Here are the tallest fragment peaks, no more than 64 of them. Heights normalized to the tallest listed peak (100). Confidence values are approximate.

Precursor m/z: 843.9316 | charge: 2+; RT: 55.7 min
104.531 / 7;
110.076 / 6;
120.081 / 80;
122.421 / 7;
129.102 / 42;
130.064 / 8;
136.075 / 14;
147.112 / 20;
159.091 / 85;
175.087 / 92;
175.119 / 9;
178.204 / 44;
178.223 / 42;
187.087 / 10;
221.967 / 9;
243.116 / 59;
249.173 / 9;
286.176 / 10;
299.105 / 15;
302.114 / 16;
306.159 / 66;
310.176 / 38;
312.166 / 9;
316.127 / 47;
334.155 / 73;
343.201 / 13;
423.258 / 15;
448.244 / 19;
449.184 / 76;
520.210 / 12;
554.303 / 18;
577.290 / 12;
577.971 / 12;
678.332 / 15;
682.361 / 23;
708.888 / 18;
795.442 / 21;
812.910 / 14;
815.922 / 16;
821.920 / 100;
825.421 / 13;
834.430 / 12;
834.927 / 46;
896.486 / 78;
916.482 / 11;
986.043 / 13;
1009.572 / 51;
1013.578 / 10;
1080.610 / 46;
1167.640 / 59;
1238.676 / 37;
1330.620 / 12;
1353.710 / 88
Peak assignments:
| m/z | ion |
|---|---|
| 120.081 | Imm-F |
| 129.102 | y1-H2O |
| 136.075 | Imm-Y |
| 147.112 | y1 |
| 159.091 | Imm-W |
| 286.176 | int(AIT) |
| 302.114 | int(WD) |
| 306.159 | a2 |
| 310.176 | y2 |
| 334.155 | b2 |
| 343.201 | int(TLQ) |
| 423.258 | y3 |
| 449.184 | b3 |
| 520.210 | b4 |
| 554.303 | y4 |
| 682.361 | y5 |
| 795.442 | y6 |
| 834.927 | parent-H2O²⁺ |
| 896.486 | y7 |
| 1009.572 | y8 |
| 1080.610 | y9 |
| 1167.640 | y10 |
| 1238.676 | y11 |
| 1353.710 | y12 |
Peptide call: FWDASAITLQMLYK (confident)
PTMs: none
Calculated mass: 1685.8487 Da
Error: -0.0 ppm
Intensity explained: 61%
Bond coverage: 12 of 13
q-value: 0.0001

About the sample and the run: These are HCD spectra acquired on Orbitrap Fusion ETD. The peptides are synthetic standards.